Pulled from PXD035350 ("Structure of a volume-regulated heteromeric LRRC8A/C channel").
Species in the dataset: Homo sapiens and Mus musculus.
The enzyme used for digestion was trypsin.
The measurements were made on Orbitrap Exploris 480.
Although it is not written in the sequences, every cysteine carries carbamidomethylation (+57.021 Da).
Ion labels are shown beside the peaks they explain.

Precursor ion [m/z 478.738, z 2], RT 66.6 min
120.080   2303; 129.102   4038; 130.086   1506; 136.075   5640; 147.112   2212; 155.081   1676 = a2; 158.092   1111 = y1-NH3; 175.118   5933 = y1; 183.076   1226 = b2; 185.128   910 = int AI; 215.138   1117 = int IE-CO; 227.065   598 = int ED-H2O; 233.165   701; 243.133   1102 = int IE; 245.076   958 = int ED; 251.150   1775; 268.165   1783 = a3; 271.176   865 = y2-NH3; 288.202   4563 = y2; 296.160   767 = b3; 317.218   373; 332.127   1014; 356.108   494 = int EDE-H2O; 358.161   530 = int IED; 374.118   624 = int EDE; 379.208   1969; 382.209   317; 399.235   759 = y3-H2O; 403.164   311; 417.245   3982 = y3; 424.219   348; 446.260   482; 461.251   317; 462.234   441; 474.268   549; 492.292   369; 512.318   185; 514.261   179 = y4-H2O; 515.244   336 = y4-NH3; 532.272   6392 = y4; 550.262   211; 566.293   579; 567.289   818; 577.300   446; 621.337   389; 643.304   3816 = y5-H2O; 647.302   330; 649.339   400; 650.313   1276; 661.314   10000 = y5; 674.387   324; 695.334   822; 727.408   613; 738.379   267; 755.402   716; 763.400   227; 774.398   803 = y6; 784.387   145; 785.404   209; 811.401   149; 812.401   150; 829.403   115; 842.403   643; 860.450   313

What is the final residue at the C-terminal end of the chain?
Arginine, written R.

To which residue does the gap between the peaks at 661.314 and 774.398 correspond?
The difference is 113.084, which corresponds to leucine or isoleucine (L/I), residue mass 113.084.

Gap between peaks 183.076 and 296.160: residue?
Observed 113.084, residue mass 113.084, matched to leucine or isoleucine (L/I).

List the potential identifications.
[-17.0265]-QAIEDELR
Probability: 99%
Likely interfering peptide: IHQIEYAMEAVK, 3+, precursor 477.91. Ions: 147.112 is y1, 251.150 is b2, 317.218 is y3, 379.208 is b3, 446.260 is y4, 492.292 is b4, 577.300 is y5, 621.337 is b5, 811.401 is y7